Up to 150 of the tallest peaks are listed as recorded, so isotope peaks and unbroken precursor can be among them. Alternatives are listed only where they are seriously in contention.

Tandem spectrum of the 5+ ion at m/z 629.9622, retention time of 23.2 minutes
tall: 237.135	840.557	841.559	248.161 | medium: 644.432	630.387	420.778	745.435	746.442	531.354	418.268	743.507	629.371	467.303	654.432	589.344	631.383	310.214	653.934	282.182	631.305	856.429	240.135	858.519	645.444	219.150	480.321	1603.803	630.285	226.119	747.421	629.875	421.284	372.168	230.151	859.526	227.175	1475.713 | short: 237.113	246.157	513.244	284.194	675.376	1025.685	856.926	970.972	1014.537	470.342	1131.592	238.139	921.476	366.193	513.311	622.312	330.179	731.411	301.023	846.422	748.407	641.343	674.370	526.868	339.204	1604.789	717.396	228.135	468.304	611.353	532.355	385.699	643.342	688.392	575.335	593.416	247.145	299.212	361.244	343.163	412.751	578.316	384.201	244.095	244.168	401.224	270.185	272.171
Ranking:
1) HVFEKENERVLESGGKPALGKPVLLGITK [0.99]
Modifications: none
Formula: C142H237N39O41
Theoretical neutral mass: 3144.7659 Da
Precursor mass error: +2.8 ppm
Intensity explained: 54%
Backbone bonds with an ion: 15 of 28
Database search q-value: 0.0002
Protein match: DNA-directed RNA polymerase subunit beta' (rpoC, A0A0K2G9J9)
Position in protein: 1272-1300
Taxon: Nitrospira moscoviensis
Observed mass: 3144.775 Da
Order not fixed by the main ion series: H1-V2, N7-G15, P17-L19, G20-K21, T28-K29
Ion assignments: internal-VF-CO 219.150, internal-LL 227.175, y2-H2O 230.151, b2 237.135, b2 isotope 238.139, internal-EN 244.095, internal-VF 247.145, y2 248.161, internal-PAL 282.182, internal-LGK 299.212, internal-PVL 310.214, internal-SGGK 330.179, internal-PALG 339.204, y3 361.244, b3-H2O 366.193, b3 384.201, b6++ 385.699, y4 418.268, y8++ 420.778, internal-PALGK 467.303, internal-PALGK isotope 468.304, internal-PVLLG 480.321, b4 513.244, y5 531.354, y5 isotope 532.355, b5 641.343, y6 644.432, y13++ 653.934, y13++ isotope 654.432, y7 743.507, y8 840.557, y8 isotope 841.559, b15++ 856.429, b15++ isotope 856.926, y10 1025.685

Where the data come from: Sampled organism(s): Nitrospira moscoviensis. Recorded for this sample: strain: M-1; genome: NZ_CP011801.1; material: cells; medium: NOB mineral salts medium with nitrite; setting: membrane bioreactor, steady state; extract: membrane protein fraction (DDM solubilised). Enzyme: trypsin. Data acquired on Q Exactive.